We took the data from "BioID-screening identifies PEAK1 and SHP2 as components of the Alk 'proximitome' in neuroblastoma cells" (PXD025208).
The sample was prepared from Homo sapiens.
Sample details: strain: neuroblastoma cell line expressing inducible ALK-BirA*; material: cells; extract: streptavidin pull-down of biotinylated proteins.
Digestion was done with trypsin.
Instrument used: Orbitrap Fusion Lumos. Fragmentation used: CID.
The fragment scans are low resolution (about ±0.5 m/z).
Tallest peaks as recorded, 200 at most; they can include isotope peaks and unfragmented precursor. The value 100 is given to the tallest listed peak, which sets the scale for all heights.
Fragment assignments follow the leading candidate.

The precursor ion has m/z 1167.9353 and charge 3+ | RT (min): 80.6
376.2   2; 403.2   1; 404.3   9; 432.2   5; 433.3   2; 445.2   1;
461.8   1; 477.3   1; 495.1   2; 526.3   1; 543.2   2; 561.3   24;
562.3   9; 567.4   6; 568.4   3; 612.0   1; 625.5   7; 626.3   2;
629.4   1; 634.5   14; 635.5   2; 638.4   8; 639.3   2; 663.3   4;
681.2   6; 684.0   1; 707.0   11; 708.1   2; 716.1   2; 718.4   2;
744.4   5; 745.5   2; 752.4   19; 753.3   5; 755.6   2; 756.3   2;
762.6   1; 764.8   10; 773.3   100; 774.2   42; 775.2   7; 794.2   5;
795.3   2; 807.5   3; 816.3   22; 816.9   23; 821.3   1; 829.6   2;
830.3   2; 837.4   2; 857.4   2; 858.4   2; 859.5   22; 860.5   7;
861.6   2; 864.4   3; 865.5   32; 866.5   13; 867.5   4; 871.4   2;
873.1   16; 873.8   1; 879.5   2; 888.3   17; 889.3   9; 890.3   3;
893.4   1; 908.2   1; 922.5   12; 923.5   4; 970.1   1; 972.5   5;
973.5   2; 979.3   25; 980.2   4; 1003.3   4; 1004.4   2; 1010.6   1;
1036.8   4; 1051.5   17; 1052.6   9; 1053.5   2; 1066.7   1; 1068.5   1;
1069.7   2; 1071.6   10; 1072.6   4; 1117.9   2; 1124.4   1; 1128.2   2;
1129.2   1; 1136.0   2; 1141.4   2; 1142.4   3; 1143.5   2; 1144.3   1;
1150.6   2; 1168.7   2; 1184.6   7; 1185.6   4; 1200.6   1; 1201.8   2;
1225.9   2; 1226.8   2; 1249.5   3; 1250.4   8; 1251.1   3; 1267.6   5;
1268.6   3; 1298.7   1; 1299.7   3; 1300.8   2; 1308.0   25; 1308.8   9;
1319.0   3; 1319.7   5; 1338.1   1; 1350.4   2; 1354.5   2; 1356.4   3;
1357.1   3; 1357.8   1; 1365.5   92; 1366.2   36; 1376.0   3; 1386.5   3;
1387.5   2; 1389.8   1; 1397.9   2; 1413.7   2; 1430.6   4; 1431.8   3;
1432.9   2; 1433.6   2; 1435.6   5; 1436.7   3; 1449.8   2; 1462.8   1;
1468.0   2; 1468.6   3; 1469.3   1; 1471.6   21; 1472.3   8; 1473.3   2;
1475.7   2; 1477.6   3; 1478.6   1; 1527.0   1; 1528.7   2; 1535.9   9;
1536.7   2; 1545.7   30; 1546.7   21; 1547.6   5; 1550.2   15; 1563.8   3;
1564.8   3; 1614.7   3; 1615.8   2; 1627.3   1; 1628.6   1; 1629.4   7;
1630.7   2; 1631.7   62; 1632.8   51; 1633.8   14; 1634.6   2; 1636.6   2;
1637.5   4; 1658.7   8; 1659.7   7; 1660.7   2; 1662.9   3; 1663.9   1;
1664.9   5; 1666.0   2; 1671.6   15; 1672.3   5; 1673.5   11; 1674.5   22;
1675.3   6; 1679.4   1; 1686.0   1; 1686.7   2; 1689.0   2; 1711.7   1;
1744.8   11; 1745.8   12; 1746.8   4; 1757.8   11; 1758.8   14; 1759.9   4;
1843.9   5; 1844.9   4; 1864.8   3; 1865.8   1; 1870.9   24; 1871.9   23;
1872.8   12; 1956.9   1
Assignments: [(432.2, "y4"), (561.3, "y5"), (773.3, "y7"), (888.3, "y8"), (1003.3, "y9"), (1435.6, "y10"), (1631.7, "y12"), (1744.8, "y13"), (873.1, "y13++"), (1843.9, "y14"), (1550.2, "y25++"), (404.3, "b1"), (567.4, "b2"), (638.4, "b3"), (752.4, "b4"), (865.5, "b5"), (922.5, "b6"), (1051.5, "b7"), (1267.6, "b9"), (634.5, "b9++"), (1430.6, "b10"), (1545.7, "b11"), (1658.7, "b12"), (1757.8, "b13"), (1870.9, "b14"), (1308.0, "b18++"), (1365.5, "b19++"), (1471.6, "b21++"), (1535.9, "b22++"), (543.2, "y5-H2O"), (756.3, "y7-NH3"), (1614.7, "y12-NH3"), (979.3, "y15++ or y24+++"), (562.3, "y5 M+1"), (639.3, "b3 M+1"), (753.3, "b4 M+1"), (774.2, "y7 M+1"), (866.5, "b5 M+1"), (889.3, "y8 M+1"), (923.5, "b6 M+1"), (1004.4, "y9 M+1"), (1052.6, "b7 M+1"), (1268.6, "b9 M+1"), (1431.8, "b10 M+1"), (1436.7, "y10 M+1"), (1546.7, "b11 M+1"), (1615.8, "y12-NH3 M+1"), (1632.8, "y12 M+1"), (1659.7, "b12 M+1"), (1745.8, "y13 M+1"), (1758.8, "b13 M+1"), (1844.9, "y14 M+1"), (1871.9, "b14 M+1")]
Candidates:
1. (tmtpro)-VYANIGEDTYDIVIPVK(tmtpro)DDPDEGEAR	very high
PTMs: a TMTpro tag on the N-terminus and a TMTpro tag on K17
Molecular formula: C142[13C]14H243N33[15N]4O53
Calculated mass: 3500.7808 Da
Error: +0.9 ppm
Explained intensity: 61%
Bond coverage: 19 of 25
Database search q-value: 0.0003
From protein: Transcriptional regulator Kaiso (ZBTB33, Q86T24)
Position in protein: 433-458
Species: Homo sapiens
Precursor neutral mass: 3500.784 Da
Residues the ladder does not order: D8-T9, P15-V16, P20-D21, G23-R26